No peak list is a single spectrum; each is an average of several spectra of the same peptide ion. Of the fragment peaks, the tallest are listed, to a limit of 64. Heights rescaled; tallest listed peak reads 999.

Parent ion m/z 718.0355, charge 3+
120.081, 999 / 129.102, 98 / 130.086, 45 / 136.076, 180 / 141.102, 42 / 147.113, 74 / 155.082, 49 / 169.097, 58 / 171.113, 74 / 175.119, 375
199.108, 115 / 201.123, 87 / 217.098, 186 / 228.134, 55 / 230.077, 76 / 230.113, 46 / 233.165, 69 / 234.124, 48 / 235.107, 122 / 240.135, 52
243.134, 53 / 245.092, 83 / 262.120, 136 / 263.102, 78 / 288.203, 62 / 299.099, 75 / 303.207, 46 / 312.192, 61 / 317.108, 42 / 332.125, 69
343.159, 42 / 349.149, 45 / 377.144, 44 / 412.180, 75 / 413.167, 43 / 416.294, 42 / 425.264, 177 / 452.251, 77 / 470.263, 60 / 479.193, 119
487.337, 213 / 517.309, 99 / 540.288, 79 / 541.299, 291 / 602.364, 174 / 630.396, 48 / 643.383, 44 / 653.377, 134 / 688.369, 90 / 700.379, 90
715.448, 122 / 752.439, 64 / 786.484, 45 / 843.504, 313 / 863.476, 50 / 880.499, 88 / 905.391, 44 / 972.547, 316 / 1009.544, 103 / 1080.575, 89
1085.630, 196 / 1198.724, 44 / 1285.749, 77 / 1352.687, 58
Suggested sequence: FNN[+0.9840]FIN[+0.9840]DSLLEGAIDALKR (confidence 0.80) or FN[+0.9840]NFIN[+0.9840]DSLLEGAIDALKR (confidence 0.15)
Matched peaks (top candidate):
- imm F, 120.081
- y1, 175.119
- int SL, 201.123
- int NN[+0.9840], 230.077
- a2, 234.124
- int N[+0.9840]F-CO, 235.107
- int LE, 243.134
- b2-NH3, 245.092
- b2, 262.120
- int N[+0.9840]F, 263.102
- a3, 349.149
- b3, 377.144
- y3, 416.294
- y4, 487.337
- y5, 602.364
- y12 2+, 643.383
- y6, 715.448
- y7, 786.484
- y8, 843.504
- y9, 972.547
- y10, 1085.630
- y11, 1198.724
- y12, 1285.749

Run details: The sample analysed here came from Escherichia coli. How were the ions fragmented? By HCD.